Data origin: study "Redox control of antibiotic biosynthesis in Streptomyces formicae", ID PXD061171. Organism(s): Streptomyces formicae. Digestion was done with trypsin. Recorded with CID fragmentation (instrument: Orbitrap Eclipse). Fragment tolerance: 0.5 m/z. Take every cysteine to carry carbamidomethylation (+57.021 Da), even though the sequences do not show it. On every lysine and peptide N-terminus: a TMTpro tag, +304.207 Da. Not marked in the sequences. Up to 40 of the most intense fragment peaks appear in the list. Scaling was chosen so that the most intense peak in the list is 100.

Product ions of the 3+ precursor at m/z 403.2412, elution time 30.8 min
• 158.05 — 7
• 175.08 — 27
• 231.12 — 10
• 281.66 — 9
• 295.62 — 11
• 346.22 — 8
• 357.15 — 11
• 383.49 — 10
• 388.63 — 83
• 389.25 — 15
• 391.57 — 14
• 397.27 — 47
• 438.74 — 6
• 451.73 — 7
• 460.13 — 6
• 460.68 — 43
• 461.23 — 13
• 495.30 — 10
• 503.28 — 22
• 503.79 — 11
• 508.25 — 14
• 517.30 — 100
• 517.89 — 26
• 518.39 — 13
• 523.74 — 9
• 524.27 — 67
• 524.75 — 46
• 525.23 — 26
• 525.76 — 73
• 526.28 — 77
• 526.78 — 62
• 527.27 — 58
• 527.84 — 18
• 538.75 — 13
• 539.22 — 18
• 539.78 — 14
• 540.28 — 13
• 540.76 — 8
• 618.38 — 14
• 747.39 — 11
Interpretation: RETGATIR (0.95)
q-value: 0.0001
Precursor neutral mass: 1206.702 Da
Assigned peaks:
• 158.05 — 7 "y1-NH3"
• 175.08 — 27 "y1"
• 231.12 — 10 "b1++ or y4++"
• 281.66 — 9 "?"
• 295.62 — 11 "b2++"
• 346.22 — 8 "b3++"
• 357.15 — 11 "?"
• 383.49 — 10 "?"
• 388.63 — 83 "?"
• 389.25 — 15 "y3"
• 391.57 — 14 "?"
• 397.27 — 47 "precursor-H2O+++"
• 438.74 — 6 "?"
• 451.73 — 7 "b6-H2O++"
• 460.13 — 6 "?"
• 460.68 — 43 "b6++"
• 461.23 — 13 "?"
• 495.30 — 10 "?"
• 503.28 — 22 "?"
• 503.79 — 11 "?"
• 508.25 — 14 "b7-H2O++"
• 517.30 — 100 "y5 or b7++"
• 517.89 — 26 "?"
• 518.39 — 13 "?"
• 523.74 — 9 "?"
• 524.27 — 67 "?"
• 524.75 — 46 "?"
• 525.23 — 26 "?"
• 525.76 — 73 "?"
• 526.28 — 77 "?"
• 526.78 — 62 "?"
• 527.27 — 58 "?"
• 527.84 — 18 "?"
• 538.75 — 13 "?"
• 539.22 — 18 "?"
• 539.78 — 14 "?"
• 540.28 — 13 "?"
• 540.76 — 8 "?"
• 618.38 — 14 "y6"
• 747.39 — 11 "y7"